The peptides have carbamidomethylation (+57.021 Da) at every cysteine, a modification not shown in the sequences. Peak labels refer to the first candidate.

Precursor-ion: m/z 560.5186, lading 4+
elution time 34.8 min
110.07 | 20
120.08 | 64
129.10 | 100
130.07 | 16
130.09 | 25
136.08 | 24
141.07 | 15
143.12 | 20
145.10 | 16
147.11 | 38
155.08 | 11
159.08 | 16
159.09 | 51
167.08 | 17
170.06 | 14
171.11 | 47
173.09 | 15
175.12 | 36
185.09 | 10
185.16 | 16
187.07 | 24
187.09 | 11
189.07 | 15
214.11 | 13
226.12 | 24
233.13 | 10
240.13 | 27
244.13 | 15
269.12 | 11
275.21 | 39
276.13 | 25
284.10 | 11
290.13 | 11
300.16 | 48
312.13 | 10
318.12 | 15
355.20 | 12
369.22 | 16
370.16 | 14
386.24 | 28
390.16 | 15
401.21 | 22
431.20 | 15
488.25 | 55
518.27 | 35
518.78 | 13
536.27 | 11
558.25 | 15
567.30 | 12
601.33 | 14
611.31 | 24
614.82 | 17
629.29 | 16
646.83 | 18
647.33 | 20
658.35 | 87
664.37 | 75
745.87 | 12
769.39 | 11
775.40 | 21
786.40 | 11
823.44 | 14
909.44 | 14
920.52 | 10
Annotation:
y1 +K 147.11
y2 +K 275.21
y5 +PYE 664.37
y7 +KQ 920.52
y10^2+ +ADD 611.31
y11^2+ +A 646.83
b2 +LG 171.11
b3 +E 300.16
b4 +M 431.20
y1-H2O 129.10
y1-NH3 130.09
y3-H2O 386.24
y6-NH3 775.40
y13-NH3^2+ 745.87
a2 143.12
int. TAA-H2O 226.12
int. TAA 244.13
int. PYE 390.16
immonium Y 136.08
immonium W 159.09
y11^2+ M+1 647.33
Best match: LGEMWNNTAADDKQPYEKK as its M+1 isotope
Confidence: 90%
Alternatives: none close
Formula: C97H148N26O33S; Calculated mass: 2237.0423 Da; Explained intensity: 44%; Species: Homo sapiens; Stretches of unproven order: L1-G2, W5-T8, A10-D12, K13-Q14, P15-E17

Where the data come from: This one is from Homo sapiens. Protein digestion was performed with trypsin. Fragmented by HCD.